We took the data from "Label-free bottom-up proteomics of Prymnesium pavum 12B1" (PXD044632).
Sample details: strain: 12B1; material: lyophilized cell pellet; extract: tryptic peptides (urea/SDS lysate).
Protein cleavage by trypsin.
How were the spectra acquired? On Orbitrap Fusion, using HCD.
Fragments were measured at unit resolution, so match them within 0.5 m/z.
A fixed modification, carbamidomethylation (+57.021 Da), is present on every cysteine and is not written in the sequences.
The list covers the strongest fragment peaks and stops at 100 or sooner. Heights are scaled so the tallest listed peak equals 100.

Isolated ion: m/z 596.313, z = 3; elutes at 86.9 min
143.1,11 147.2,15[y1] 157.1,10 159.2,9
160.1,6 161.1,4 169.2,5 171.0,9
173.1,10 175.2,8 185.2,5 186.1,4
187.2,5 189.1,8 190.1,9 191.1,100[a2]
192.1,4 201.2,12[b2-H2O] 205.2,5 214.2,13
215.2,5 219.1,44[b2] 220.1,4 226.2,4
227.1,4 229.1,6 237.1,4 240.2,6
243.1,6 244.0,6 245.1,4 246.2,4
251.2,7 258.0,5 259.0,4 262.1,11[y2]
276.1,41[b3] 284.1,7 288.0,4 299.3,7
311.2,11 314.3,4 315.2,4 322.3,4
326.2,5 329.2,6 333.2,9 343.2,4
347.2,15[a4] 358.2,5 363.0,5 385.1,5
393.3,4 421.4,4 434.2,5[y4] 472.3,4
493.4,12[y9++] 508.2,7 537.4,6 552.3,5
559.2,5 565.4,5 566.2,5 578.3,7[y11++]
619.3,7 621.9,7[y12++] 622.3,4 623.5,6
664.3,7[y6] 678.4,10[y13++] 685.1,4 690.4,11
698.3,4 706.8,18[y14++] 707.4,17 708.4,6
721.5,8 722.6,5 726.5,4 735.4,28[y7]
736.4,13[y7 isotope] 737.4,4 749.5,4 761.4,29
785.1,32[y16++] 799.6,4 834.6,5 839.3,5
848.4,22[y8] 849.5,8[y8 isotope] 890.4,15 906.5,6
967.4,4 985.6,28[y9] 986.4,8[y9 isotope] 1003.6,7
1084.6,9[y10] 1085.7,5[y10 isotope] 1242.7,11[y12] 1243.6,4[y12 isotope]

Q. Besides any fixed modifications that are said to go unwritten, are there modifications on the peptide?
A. No, none to report.

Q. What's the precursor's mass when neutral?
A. That works out to 1785.917 Da: (m/z − 1.00728) × 3.

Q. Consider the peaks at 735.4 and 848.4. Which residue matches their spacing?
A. Between the peaks lies a gap of 113.0, matching leucine or isoleucine (L/I), for which the residue mass is 113.1.

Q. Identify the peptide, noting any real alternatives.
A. AFGVGLSAVHIAETATDK (confidence 99%)

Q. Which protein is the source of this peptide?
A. xanthine dehydrogenase (AB1Y20_010508, A0AB34ISG0), residues 1136 to 1153.

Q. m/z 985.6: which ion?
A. The signal at m/z 985.6 is annotated y9: the last 9 residues (HIAETATDK), charge 1+.